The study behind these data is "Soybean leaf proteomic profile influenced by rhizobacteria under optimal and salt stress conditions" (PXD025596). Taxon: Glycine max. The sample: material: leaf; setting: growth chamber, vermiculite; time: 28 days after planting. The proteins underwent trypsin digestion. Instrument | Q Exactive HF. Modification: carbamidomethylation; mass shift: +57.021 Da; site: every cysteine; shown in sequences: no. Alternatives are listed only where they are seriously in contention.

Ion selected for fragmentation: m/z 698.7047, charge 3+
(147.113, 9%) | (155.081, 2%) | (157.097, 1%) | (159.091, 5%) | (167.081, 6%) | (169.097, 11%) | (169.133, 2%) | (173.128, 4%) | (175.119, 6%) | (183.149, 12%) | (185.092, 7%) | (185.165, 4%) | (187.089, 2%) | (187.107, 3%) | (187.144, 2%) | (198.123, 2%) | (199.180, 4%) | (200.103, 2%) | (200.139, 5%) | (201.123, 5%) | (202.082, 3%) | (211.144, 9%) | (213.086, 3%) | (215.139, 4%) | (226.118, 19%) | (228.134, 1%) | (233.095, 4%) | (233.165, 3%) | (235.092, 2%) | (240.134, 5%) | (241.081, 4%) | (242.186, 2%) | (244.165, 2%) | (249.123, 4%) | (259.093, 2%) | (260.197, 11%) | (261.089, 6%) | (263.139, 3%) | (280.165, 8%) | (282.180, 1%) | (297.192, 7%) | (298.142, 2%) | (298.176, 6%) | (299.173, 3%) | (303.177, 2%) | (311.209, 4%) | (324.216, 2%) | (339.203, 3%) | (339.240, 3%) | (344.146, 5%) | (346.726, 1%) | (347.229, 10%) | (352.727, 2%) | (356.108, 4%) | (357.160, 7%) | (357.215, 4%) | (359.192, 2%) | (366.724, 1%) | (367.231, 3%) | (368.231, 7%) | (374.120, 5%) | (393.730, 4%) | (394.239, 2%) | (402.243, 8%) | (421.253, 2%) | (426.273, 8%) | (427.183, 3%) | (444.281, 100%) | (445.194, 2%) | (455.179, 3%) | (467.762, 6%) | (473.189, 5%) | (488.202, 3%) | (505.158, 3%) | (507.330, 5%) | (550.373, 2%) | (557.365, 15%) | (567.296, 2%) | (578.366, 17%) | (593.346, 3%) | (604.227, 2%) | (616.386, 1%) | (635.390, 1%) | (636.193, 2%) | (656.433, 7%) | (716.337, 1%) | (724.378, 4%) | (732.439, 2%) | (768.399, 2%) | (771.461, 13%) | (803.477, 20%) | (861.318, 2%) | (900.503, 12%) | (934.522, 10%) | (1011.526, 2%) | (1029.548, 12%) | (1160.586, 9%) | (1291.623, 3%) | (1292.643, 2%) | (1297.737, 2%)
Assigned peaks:
y1 +K: 147.113
y2 +L: 260.197
y3 +S: 347.229
y4 +P: 444.281
y5 +I: 557.365
y6 +V: 656.433
y7 +D: 771.461
y8 +E: 900.503
y9 +E: 1029.548
y10 +M: 1160.586
y11 +M: 1291.623
b2 +AP: 169.097
b3 +A: 240.134
b4 +K: 368.231
b6 +PL: 578.366
b8 +PQ: 803.477
b8++: 402.243
b9 +M: 934.522
b9++: 467.762
y2-H2O: 242.186
y4-H2O: 426.273
y9-H2O: 1011.526
b8-NH3++: 393.730
a6: 550.373
PS-CO internal: 157.097
PS-H2O internal: 167.081
SL-CO internal: 173.128
PL-CO internal: 183.149
PS internal: 185.092
PQ-CO internal: 198.123
AK internal: 200.139
SL internal: 201.123
PL internal: 211.144
PQ internal: 226.118
ME-CO internal: 233.095
EE-H2O internal: 241.081
EE internal: 259.093
ME internal: 261.089
IPS-H2O internal: 280.165
PAK internal: 297.192
IPS internal: 298.176
LPQ internal: 339.203
KPL internal: 339.240
EDV internal: 344.146
EED-H2O internal: 356.108
PQM internal: 357.160
EED internal: 374.120
EEDV internal: 473.189
PQMM internal: 488.202
MEED internal: 505.158
PAKPL internal: 507.330
PLPQM internal: 567.296
Candidate: APAKPLPQMMEEDVIPSLK
Assignment confidence: firm
Competing matches: none close
PTMs: none
Theoretical neutral mass: 2093.0901 Da
Precursor error: +1.0 ppm
Explained intensity: 80%
Backbone bonds with an ion: 15 of 18
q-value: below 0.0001
Observed mass: 2093.092 Da
Residues whose order the peaks leave open: A1-P2, P5-L6, P7-Q8